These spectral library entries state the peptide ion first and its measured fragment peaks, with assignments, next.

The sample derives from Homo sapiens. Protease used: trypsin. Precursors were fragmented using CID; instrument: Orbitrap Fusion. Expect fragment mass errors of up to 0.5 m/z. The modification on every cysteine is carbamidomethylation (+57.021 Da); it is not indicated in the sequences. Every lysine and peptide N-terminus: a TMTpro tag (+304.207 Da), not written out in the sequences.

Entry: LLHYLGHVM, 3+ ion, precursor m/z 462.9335
- (150.0,2%) y(1)
- (167.4,1%)
- (211.6,1%)
- (233.6,2%)
- (249.2,5%) y(2)
- (281.6,2%)
- (290.7,1%)
- (294.3,1%)
- (320.7,3%)
- (334.7,33%) b(3)^2+
- (335.9,1%)
- (338.6,1%)
- (339.3,1%)
- (347.3,6%)
- (360.3,1%)
- (371.0,8%)
- (380.3,27%) b(7)^3+
- (386.3,1%)
- (402.4,2%)
- (404.0,15%)
- (407.3,2%)
- (412.2,1%)
- (413.3,29%) b(8)^3+
- (416.2,11%) b(4)^2+
- (416.8,4%)
- (418.3,4%) b(1)
- (419.4,22%)
- (428.7,6%) y(7)^2+
- (429.8,1%)
- (433.7,1%)
- (441.8,1%)
- (443.2,3%) y(4)
- (445.2,1%)
- (446.2,2%)
- (447.2,3%)
- (448.1,2%)
- (449.9,3%)
- (451.2,9%)
- (452.1,2%)
- (453.1,2%)
- (454.0,5%)
- (455.3,1%)
- (456.9,8%) precursor-H2O^3+
- (468.3,2%)
- (472.6,3%)
- (473.4,2%)
- (501.3,3%) b(6)^2+
- (502.0,1%)
- (509.6,1%)
- (517.6,2%)
- (530.6,1%)
- (531.3,17%) b(2)
- (532.3,4%) b(2) isotope
- (555.6,14%)
- (556.3,19%) y(5)
- (557.3,2%) y(5) isotope
- (569.2,4%)
- (570.1,100%) b(7)^2+
- (580.3,4%)
- (582.5,1%)
- (615.1,1%)
- (616.4,3%)
- (617.6,1%)
- (619.6,14%) b(8)^2+
- (628.5,15%)
- (668.5,3%) b(3)
- (669.4,1%) b(3) isotope
- (693.4,4%)
- (694.4,2%)
- (719.3,12%) y(6)
- (720.3,5%) y(6) isotope
- (806.5,1%)
- (1001.6,2%)
P(correct): 99%

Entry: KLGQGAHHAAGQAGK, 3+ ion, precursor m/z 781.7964
- (377.2,2%)
- (378.3,4%)
- (399.3,2%)
- (400.3,100%)
- (401.3,33%)
- (402.2,9%)
- (403.3,7%)
- (404.3,27%)
- (405.2,19%)
- (451.2,2%)
- (504.5,4%)
- (508.2,6%) y(2)
- (513.5,1%)
- (518.6,2%)
- (522.2,8%) y(8)^2+
- (579.3,4%) y(3)
- (580.4,2%) y(3) isotope
- (582.5,3%)
- (591.1,3%)
- (608.6,2%)
- (626.0,2%)
- (636.9,1%)
- (638.0,3%)
- (642.6,3%)
- (650.8,16%) b(7)^2+
- (651.5,11%)
- (654.9,2%)
- (660.7,1%)
- (680.8,2%)
- (689.3,2%)
- (697.4,4%)
- (701.0,1%)
- (704.7,2%)
- (705.4,4%)
- (707.5,2%)
- (708.5,2%)
- (710.4,3%)
- (719.7,26%) b(8)^2+
- (720.6,2%)
- (737.5,3%) b(1)
- (741.1,4%)
- (741.8,2%)
- (742.6,2%)
- (745.7,2%)
- (746.7,1%)
- (747.8,2%)
- (749.9,1%)
- (753.2,1%)
- (755.1,27%) b(9)^2+
- (756.0,3%)
- (757.0,1%)
- (760.0,2%)
- (762.6,1%)
- (764.4,13%) y(5)
- (765.3,6%) y(5) isotope
- (767.3,1%)
- (770.1,2%)
- (773.0,4%)
- (776.1,19%) precursor-H2O^3+
- (790.8,3%)
- (791.6,2%)
- (803.9,6%) y(14)^2+
- (818.8,5%)
- (819.6,3%)
- (835.4,8%) y(6)
- (836.5,6%)
- (837.2,1%)
- (856.0,3%)
- (871.3,1%)
- (883.5,6%)
- (888.5,1%)
- (905.5,2%)
- (906.5,11%) y(7)
- (907.5,5%)
- (908.5,2%)
- (909.9,1%)
- (918.8,8%) b(13)^2+
- (946.9,2%)
- (947.5,2%)
- (978.2,2%)
- (1021.1,1%)
- (1043.7,5%) y(8)
- (1044.5,1%) y(8) isotope
- (1057.9,5%)
- (1083.6,3%)
- (1084.7,2%)
- (1085.7,4%)
- (1092.4,17%)
- (1093.4,17%)
- (1094.8,53%)
- (1095.8,21%)
- (1097.3,2%)
- (1108.7,2%)
- (1164.0,1%)
- (1300.7,8%) b(7)
- (1301.7,1%) b(7) isotope
- (1309.7,1%)
- (1405.8,1%)
- (1454.1,2%)
- (1481.1,1%)
P(correct): 99%

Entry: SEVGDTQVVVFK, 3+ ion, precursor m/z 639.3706
- (388.3,2%)
- (398.9,3%) y(4)^2+
- (447.3,2%) b(6)^2+
- (448.4,1%)
- (450.4,3%)
- (451.4,38%) y(1)
- (452.3,7%) y(1) isotope
- (453.2,1%)
- (502.3,3%) b(7)-H2O^2+
- (503.0,2%)
- (511.4,7%) b(7)^2+
- (521.1,1%)
- (526.8,1%)
- (537.3,2%)
- (538.2,1%)
- (546.9,2%)
- (548.4,3%)
- (552.5,1%)
- (560.8,38%) b(8)^2+
- (561.5,21%)
- (562.6,1%)
- (564.3,1%)
- (580.5,3%) y(2)-H2O
- (589.7,4%)
- (596.6,2%)
- (597.4,3%)
- (598.5,56%) y(2)
- (599.4,17%) y(2) isotope
- (600.4,2%)
- (601.5,2%)
- (608.7,2%)
- (610.3,66%) b(9)^2+
- (611.0,51%)
- (612.3,3%)
- (615.7,1%)
- (617.3,1%)
- (618.9,17%)
- (620.5,2%)
- (621.7,1%)
- (623.9,2%)
- (628.0,3%)
- (629.2,1%)
- (630.9,3%)
- (650.2,1%)
- (651.0,1%)
- (654.4,2%)
- (659.2,2%)
- (660.1,100%) b(10)^2+
- (661.0,12%)
- (676.2,2%)
- (679.5,2%) y(3)-H2O
- (680.5,1%) y(3)-H2O isotope
- (685.3,1%)
- (696.6,1%)
- (697.5,23%) y(3)
- (698.5,11%)
- (699.6,1%)
- (732.8,1%)
- (733.7,47%) b(11)^2+
- (734.5,9%)
- (778.5,1%)
- (792.4,2%)
- (796.6,11%) y(4)
- (797.6,4%) y(4) isotope
- (798.6,1%)
- (827.5,2%)
- (1021.5,3%) b(7)
- (1120.6,3%) b(8)
- (1121.7,2%) b(8) isotope
P(correct): 99%

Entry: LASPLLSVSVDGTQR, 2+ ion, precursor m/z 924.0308
- (390.2,19%) a(1)
- (418.2,34%) b(1)
- (419.2,8%) b(1) isotope
- (443.1,10%) y(4)-H2O
- (461.2,100%) y(4)
- (462.3,14%) y(4) isotope
- (489.3,28%) b(2)
- (490.3,7%) b(2) isotope
- (548.4,7%) a(3)
- (559.3,6%)
- (576.3,46%) b(3) or y(5)
- (577.3,18%)
- (758.5,11%) a(5)
- (762.4,17%) y(7)
- (763.4,7%) y(7) isotope
- (764.2,6%)
- (773.2,6%)
- (779.0,43%)
- (785.6,6%)
- (786.5,20%) b(5)
- (787.4,7%) b(5) isotope
- (825.3,7%)
- (826.1,7%)
- (831.2,7%)
- (861.5,7%) y(8)
- (867.2,7%)
- (870.9,6%)
- (880.4,9%)
- (882.2,7%)
- (883.5,6%)
- (891.9,7%)
- (893.9,6%)
- (894.6,8%)
- (898.4,13%)
- (899.4,14%) b(6)
- (900.6,29%)
- (902.7,14%)
- (903.4,8%)
- (904.3,7%)
- (905.9,12%)
- (907.6,10%)
- (910.5,7%)
- (913.3,22%)
- (915.4,30%)
- (948.5,22%) y(9)
- (949.4,12%) y(9) isotope
- (951.2,7%)
- (967.5,7%)
- (968.5,8%) b(7)-H2O
- (972.0,8%)
- (981.0,8%)
- (982.2,7%)
- (986.6,11%) b(7)
- (990.0,6%)
- (993.7,9%)
- (1006.2,8%)
- (1009.0,9%)
- (1011.1,8%)
- (1014.2,8%)
- (1016.8,7%)
- (1023.6,7%)
- (1025.7,6%)
- (1036.0,8%)
- (1040.7,9%)
- (1060.8,9%)
- (1061.7,17%) y(10)
- (1062.6,15%) y(10) isotope
- (1063.5,6%)
- (1067.8,11%)
- (1068.7,8%)
- (1083.9,16%)
- (1085.8,14%) b(8)
- (1091.8,7%)
- (1116.9,9%)
- (1143.5,8%)
- (1167.7,61%)
- (1168.5,44%)
- (1180.6,8%)
- (1203.4,8%)
- (1253.8,8%) b(10)-H2O
- (1271.7,65%) y(12)
- (1272.7,56%) y(12) isotope
- (1273.7,19%)
- (1306.5,9%)
- (1358.7,35%) y(13)
- (1359.8,33%) y(13) isotope
- (1360.8,10%)
- (1386.8,67%) b(11)
- (1387.8,51%) b(11) isotope
- (1388.7,17%)
- (1429.7,35%) y(14)
- (1430.8,38%) y(14) isotope
- (1431.7,12%)
- (1687.8,13%)
- (1688.9,18%)
- (1689.9,17%)
- (1690.9,22%)
- (1691.9,40%)
- (1692.9,45%)
- (1693.9,31%)
P(correct): 99%